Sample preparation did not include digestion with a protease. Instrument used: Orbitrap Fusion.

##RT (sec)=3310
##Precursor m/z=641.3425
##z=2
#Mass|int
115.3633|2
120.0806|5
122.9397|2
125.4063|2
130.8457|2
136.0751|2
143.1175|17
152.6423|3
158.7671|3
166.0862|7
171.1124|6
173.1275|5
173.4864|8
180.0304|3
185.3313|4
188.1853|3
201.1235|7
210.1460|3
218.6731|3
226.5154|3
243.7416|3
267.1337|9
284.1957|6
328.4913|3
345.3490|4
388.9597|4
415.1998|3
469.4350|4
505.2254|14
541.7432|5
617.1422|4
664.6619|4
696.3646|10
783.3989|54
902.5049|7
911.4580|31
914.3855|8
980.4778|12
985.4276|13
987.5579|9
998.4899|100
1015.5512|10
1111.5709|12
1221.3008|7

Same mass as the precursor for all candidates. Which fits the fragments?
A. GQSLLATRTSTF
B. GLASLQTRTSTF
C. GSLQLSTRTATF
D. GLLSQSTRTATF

Answer D: GLLSQSTRTATF. For the b and y ions, the match counts are 4 for A, 5 for B, 5 for C and 10 for D.

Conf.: 99%
Peaks accounted for:
120.08	imm(F)
143.12	a2
166.09	y1
171.11	b2
173.13	int(LS-CO)
201.12	int(LS)
267.13	y2
284.20	b3
696.36	y6
783.40	y7
911.46	y8
980.48	y9-H2O
987.56	a10
998.49	y9
1015.55	b10
1111.57	y10